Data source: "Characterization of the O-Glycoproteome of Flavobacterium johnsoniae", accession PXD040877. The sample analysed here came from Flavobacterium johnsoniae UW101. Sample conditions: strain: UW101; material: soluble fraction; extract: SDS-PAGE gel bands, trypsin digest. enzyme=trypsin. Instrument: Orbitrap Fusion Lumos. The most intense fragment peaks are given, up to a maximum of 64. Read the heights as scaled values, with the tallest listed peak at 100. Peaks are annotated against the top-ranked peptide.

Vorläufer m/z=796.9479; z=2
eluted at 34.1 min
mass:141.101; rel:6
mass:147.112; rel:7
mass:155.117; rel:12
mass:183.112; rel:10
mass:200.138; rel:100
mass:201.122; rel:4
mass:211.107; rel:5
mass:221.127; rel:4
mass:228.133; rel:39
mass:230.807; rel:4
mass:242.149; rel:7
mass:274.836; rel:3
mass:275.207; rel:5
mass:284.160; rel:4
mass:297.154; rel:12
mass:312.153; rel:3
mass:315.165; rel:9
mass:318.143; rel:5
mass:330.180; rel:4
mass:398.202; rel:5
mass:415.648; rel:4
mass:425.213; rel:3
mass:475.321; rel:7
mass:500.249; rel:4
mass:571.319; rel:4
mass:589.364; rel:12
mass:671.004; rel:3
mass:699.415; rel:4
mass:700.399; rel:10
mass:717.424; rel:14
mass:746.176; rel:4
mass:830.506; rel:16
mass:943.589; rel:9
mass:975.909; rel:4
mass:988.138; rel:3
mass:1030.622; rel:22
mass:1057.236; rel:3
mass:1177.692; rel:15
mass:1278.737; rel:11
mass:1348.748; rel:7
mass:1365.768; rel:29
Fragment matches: y1 (147.112), y2 (275.207), y4 (475.321), y5 (589.364), y6 (717.424), y7 (830.506), y8 (943.589), y9 (1030.622), y10 (1177.692), y11 (1278.737), y12 (1365.768), b2 (228.133), b3 (315.165), y6-18 (699.415), y6-17 (700.399), y12-17 (1348.748), b2-17 (211.107), b3-18 (297.154), b4-18 (398.202), a2 (200.138), int. IS-18 (183.112), int. IS (201.122), int. LQ (242.149)
Call: NISTFSLLQNSLKK
ID confidence: 0.99
Mods: none
Formula: C71H121N19O22
Calculated monoisotopic mass: 1591.8934 Da
Share of listed intensity explained: 82%
Backbone bonds with an ion: 11 of 13
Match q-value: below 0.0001
Organism: Flavobacterium johnsoniae
Residues the ladder does not order: N1-I2, S11-L12